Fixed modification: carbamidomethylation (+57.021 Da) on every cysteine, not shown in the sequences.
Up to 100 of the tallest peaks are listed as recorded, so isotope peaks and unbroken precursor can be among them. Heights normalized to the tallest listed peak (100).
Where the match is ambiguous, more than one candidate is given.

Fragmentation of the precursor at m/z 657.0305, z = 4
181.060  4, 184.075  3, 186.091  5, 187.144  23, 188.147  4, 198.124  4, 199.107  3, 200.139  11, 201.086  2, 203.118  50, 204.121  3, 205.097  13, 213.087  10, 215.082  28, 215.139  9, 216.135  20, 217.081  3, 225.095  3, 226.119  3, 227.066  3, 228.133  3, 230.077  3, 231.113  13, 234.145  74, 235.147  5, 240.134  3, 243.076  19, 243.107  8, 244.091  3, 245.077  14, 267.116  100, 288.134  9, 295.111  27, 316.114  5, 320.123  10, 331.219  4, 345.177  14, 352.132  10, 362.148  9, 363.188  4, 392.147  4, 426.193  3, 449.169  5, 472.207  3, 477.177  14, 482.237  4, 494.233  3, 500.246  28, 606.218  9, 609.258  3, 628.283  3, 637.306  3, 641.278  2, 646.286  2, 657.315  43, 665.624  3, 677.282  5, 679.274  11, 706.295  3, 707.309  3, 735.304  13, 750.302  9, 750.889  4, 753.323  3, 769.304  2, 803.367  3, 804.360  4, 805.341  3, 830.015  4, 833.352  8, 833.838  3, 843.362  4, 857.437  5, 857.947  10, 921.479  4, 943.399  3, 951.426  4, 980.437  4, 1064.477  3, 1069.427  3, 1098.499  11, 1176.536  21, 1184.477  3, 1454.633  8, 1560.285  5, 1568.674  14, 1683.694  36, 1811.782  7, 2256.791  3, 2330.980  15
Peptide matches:
1) M[Oxidation]FGFDEAKDNYDNAYRGDHESK: 99%
PTMs: oxidation on M1
Calculated monoisotopic mass: 2624.0874 Da
Error: +2.1 ppm
Matched intensity: 56%
Order not fixed by the main ion series: M1-F2, F4-E6, N13-D18, S21-K22
Assigned peaks: 234.145 -> y(2), 363.188 -> y(3), 500.246 -> y(4), 1176.536 -> y(10), 646.286 -> y(11)^2, 1454.633 -> y(12), 1568.674 -> y(13), 1683.694 -> y(14), 1811.782 -> y(15), 628.283 -> y(16)^3, 2330.980 -> y(20), 295.111 -> b(2), 352.132 -> b(3), 216.135 -> y(2)-18, 345.177 -> y(3)-18, 482.237 -> y(4)-18, 833.352 -> y(14)-18^2, 833.838 -> y(14)-17^2, 231.113 -> b(2)-64, 288.134 -> b(3)-64, 679.274 -> b(6)-64, 267.116 -> a(2), 200.139 -> AK internal, 201.086 -> EA internal, 205.097 -> FG internal, 217.081 -> ES internal, 227.066 -> DE-18 internal, 230.077 -> DN internal, 245.077 -> DE internal, 316.114 -> DEA internal, 320.123 -> GFD internal, 392.147 -> FDE internal, 449.169 -> GFDE internal, 235.147 -> y(2) isotope

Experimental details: The sample material stems from Verticillium dahliae JR2. Sample conditions: strain: JR2; material: mycelium; medium: potato dextrose medium; time: 5 days growth; extract: GFP-Trap pull-down eluate. Digestion of the proteins employed trypsin. The experiment used Q Exactive HF as its mass spectrometer. Fragments with a clear isotope pattern were recalculated as singly charged ions.